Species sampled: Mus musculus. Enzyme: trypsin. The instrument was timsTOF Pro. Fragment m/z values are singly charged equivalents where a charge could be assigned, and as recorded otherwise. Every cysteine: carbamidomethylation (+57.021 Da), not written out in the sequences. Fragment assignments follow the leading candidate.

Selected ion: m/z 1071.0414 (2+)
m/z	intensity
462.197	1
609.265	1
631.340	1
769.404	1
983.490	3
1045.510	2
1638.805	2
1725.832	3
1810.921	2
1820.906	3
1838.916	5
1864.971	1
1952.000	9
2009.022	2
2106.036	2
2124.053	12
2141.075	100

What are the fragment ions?
631.34	y_6
983.49	y_9
1864.97	y_17
462.20	b_4
609.27	b_5
1045.51	b_9
1638.81	b_14
1725.83	b_15
1838.92	b_16
1952.00	b_17
2009.02	b_18
1820.91	b_16-H2O
1810.92	a_16
2141.08	p

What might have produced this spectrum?
FENAFLSHVISQHQSLLGN, probability 0.99

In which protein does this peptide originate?
ATP synthase F(1) complex subunit alpha, mitochondrial (Atp5f1a, Q03265), residues 507 to 525.

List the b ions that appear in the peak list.
b4, b5, b9, b14, b15, b16, b17 and b18.

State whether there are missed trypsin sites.
Zero missed sites.

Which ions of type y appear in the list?
y6, y9 and y17.